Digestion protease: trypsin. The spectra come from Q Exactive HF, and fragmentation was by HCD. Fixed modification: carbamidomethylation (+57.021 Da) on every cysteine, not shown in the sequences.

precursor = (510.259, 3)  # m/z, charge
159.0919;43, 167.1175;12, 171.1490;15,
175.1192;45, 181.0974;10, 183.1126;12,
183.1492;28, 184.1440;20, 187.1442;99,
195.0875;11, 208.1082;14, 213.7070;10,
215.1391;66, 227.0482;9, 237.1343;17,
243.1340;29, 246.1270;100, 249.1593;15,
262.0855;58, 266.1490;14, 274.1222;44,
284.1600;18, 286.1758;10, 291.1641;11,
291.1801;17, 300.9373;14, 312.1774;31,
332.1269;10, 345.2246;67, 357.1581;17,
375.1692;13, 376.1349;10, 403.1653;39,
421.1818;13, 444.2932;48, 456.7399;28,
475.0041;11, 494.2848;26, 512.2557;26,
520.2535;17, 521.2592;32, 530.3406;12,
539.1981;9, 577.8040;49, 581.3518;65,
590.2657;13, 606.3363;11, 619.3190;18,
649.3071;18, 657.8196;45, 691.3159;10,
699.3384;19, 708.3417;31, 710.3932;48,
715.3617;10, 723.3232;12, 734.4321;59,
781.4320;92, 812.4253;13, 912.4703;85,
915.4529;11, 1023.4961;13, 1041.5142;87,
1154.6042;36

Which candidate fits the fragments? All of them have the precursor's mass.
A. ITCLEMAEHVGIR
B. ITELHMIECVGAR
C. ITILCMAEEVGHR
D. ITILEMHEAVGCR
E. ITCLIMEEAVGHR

A, i.e. ITCLEMAEHVGIR.

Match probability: 99%
Peaks accounted for: 175.1192 (y1 +R) | 345.2246 (y3 +GI) | 444.2932 (y4 +V) | 581.3518 (y5 +H) | 291.1801 (y5 2+) | 710.3932 (y6 +E) | 781.4320 (y7 +A) | 912.4703 (y8 +M) | 456.7399 (y8 2+) | 1041.5142 (y9 +E) | 521.2592 (y9 2+) | 1154.6042 (y10 +L) | 577.8040 (y10 2+) | 657.8196 (y11 2+ +C) | 708.3417 (y12 2+ +T) | 215.1391 (b2 +IT) | 375.1692 (b3 +C) | 1023.4961 (y9-H2O) | 512.2557 (y9-H2O 2+) | 649.3071 (y11-NH3 2+) | 699.3384 (y12-H2O 2+) | 357.1581 (b3-H2O) | 187.1442 (a2) | 237.1343 (int HV) | 243.1340 (int LE) | 246.1270 (int CL-CO) | 262.0855 (int TC) | 274.1222 (int CL) | 332.1269 (int EMA) | 403.1653 (int CLE)